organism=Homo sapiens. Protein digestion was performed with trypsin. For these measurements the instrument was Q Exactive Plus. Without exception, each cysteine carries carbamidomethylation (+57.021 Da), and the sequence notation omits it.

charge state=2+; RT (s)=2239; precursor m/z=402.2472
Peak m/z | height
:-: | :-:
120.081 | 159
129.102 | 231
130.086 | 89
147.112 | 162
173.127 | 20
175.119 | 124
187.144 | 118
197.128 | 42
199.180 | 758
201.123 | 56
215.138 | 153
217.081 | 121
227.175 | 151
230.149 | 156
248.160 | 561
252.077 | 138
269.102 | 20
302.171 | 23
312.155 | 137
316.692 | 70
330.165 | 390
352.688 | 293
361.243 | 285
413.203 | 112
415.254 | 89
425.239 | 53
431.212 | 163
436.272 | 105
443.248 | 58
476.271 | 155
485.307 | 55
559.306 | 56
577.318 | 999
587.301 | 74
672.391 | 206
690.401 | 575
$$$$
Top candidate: ILTDITK
Conf.: confident
Modified residues: none; Chemical formula: C36H66N8O12; Intensity explained: 82%; Cleavages seen: 6 of 6; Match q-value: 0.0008; Protein match: Elongation factor 2 (EEF2, P13639); Residues: 661-667; Protein's organism: Homo sapiens; Observed mass: 802.480 Da; Peptide ends: one end was not made by the enzyme
Assignments: 129.102 y1-H2O | 130.086 y1-NH3 | 147.112 y1 | 187.144 internal-LT-CO | 197.128 internal-LT-H2O | 199.180 a2 | 215.138 internal-LT | 217.081 internal-TD | 227.175 b2 | 230.149 y2-H2O | 248.160 y2 | 312.155 internal-LTD-H2O | 330.165 internal-LTD | 361.243 y3 | 415.254 a4 | 425.239 b4-H2O | 431.212 internal-TDIT | 443.248 b4 | 476.271 y4 | 559.306 y5-H2O | 577.318 y5 | 672.391 y6-H2O | 690.401 y6